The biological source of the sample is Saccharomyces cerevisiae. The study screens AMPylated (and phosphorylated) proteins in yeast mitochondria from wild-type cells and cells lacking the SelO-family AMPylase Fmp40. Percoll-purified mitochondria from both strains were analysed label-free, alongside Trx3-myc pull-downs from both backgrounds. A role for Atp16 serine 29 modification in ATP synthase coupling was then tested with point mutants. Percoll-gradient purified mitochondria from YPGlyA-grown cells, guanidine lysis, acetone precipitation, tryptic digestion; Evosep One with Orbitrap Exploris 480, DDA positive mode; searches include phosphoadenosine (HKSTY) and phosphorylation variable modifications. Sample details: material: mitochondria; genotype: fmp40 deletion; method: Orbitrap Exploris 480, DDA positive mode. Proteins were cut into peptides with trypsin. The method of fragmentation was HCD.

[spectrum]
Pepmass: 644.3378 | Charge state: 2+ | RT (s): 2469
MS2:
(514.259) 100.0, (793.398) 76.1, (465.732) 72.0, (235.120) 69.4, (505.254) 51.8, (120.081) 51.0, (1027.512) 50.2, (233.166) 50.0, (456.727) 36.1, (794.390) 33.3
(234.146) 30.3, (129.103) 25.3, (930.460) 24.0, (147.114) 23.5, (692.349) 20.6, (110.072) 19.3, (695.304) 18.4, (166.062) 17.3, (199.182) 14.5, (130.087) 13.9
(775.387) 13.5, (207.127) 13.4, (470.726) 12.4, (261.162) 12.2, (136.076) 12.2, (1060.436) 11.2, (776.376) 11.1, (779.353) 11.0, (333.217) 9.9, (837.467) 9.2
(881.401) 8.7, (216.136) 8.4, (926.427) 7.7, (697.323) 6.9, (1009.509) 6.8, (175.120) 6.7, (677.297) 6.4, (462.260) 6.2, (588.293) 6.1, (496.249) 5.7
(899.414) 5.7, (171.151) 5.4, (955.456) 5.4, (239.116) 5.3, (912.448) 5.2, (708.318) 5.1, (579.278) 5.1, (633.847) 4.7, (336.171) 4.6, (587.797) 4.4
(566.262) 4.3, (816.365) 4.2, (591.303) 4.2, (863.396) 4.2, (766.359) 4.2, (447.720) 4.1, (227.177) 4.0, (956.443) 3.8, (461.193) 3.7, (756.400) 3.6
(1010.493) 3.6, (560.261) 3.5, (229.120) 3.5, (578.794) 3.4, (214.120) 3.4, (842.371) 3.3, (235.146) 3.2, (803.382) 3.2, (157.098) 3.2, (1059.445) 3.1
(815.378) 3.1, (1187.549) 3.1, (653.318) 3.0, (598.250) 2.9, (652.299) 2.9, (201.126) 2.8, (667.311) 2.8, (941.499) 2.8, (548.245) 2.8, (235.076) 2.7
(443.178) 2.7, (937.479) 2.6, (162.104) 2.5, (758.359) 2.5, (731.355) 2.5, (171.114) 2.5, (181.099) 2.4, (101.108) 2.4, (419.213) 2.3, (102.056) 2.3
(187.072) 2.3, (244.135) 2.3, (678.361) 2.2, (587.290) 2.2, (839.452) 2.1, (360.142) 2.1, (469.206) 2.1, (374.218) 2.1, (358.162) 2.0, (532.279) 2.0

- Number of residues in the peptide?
  Length: 11 residues.

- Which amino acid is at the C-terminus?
  The residue is lysine (K).

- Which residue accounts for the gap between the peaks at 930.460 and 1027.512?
  Gap of 97.052 observed, consistent with residue mass 97.053 for proline (P).

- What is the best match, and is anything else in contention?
  LFPHTTEEVSK
Confidence: almost certain
Also possible: none close

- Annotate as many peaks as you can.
  imm. K (101.108) | imm. E (102.056) | imm. H (110.072) | imm. F (120.081) | y1-H2O (129.103) | y1-NH3 (130.087) | y1 (147.114) | int(EV-CO) (201.126) | int(PH-CO) (207.127) | y2-H2O (216.136) | int(EV) (229.120) | a2 (233.166) | y2 (234.146) | int(PH) (235.120) | int(HT) (239.116) | b2 (261.162) | y3 (333.217) | int(PHT) (336.171) | int(EEV) (358.162) | int(TEE) (360.142) | y8-H2O^2+ (456.727) | int(TTEE) (461.193) | y4 (462.260) | y8^2+ (465.732) | int(HTTE) (469.206) | y9-H2O^2+ (505.254) | y9^2+ (514.259) | int(PHTTE) (566.262) | y10-H2O^2+ (578.794) | y10-NH3^2+ (579.278) | y10^2+ (587.797) | y10^2+ 13C (588.293) | y5 (591.303) | y6 (692.349) | int(PHTTEE) (695.304) | y7-H2O (775.387) | y7-NH3 (776.376) | y7 (793.398) | y8-H2O (912.448) | y8 (930.460) | b8 (955.456) | y9-H2O (1009.509) | y9-NH3 (1010.493) | y9 (1027.512)

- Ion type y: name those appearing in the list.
  y1, y2, y3, y4, y5, y6, y7, y8, y9 and y10.

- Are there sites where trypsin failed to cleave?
  None were missed.